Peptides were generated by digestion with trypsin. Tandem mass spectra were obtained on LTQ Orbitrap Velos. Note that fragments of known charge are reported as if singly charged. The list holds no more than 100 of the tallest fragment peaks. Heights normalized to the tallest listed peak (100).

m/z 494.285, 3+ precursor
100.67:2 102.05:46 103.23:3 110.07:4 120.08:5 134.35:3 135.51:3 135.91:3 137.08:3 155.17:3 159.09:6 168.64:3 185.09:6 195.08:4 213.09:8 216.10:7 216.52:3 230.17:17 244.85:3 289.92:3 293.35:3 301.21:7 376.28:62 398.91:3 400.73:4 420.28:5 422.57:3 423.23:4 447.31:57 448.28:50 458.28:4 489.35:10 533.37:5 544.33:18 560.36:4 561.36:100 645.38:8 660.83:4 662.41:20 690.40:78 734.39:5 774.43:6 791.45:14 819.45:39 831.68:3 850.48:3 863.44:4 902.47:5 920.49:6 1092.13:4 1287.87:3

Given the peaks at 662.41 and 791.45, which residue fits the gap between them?
The gap amounts to 129.04; the matching residue is glutamate (E) at residue mass 129.04.

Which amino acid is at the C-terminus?
K = lysine.

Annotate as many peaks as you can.
376.28: y1 +K[TMT6plex] | 447.31: y2 +A | 662.41: y4 +TN | 791.45: y5 +E | 301.21: b1 +[TMT6plex]-A | 448.28: b2 +F | 561.36: b3 +L | 690.40: b4 +E | 819.45: b5 +E | 920.49: b6 +T | 544.33: y3-NH3 | 645.38: y4-NH3 | 420.28: a2 | 533.37: a3 | 216.10: internal-TN | 102.05: imm. E | 120.08: imm. F | 230.17: intact tag

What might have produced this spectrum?
[TMT6plex]-AFLEETNAK[TMT6plex]
Posterior probability: 99%
Lower-ranked matches: n/a

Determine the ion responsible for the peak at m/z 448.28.
m/z 448.28 represents b2, namely the first 2 residues (AF), charge 1+.